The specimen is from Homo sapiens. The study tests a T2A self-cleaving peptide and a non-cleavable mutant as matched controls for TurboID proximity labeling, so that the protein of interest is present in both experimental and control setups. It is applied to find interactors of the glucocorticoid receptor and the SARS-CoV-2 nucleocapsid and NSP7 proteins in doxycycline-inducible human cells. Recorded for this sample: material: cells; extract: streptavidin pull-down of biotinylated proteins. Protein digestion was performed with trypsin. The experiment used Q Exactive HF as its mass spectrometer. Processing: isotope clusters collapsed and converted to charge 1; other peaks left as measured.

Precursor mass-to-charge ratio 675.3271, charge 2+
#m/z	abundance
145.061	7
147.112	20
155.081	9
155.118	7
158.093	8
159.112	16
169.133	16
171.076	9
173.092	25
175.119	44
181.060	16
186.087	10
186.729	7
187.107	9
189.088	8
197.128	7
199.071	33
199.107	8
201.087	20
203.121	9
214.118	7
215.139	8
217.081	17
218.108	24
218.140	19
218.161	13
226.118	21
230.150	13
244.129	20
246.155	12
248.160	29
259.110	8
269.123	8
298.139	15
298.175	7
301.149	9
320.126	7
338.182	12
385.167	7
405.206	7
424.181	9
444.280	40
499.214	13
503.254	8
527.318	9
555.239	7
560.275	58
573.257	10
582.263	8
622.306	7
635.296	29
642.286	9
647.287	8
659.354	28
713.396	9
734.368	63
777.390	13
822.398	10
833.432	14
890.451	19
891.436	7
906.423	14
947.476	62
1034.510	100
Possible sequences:
#1 ESVSGGVVTETER - 0.90
Modified residues: none; Molecular formula: C54H92N16O24; Theoretical neutral mass: 1348.6470 Da; Matched intensity: 45%; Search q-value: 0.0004; Taxon: Homo sapiens
Assigned peaks:
y1-17	158.093
y1	175.119
a2	189.088
b2-18	199.071
int(GGV)	214.118
b2	217.081
int(VSG-18)	226.118
int(VSG)	244.129
b3-18	298.139
int(VSGG)	301.149
b4-18	385.167
y3	405.206
b6-18	499.214
y5	635.296
y6	734.368
y7	833.432
y8	890.451
y9	947.476
y10	1034.510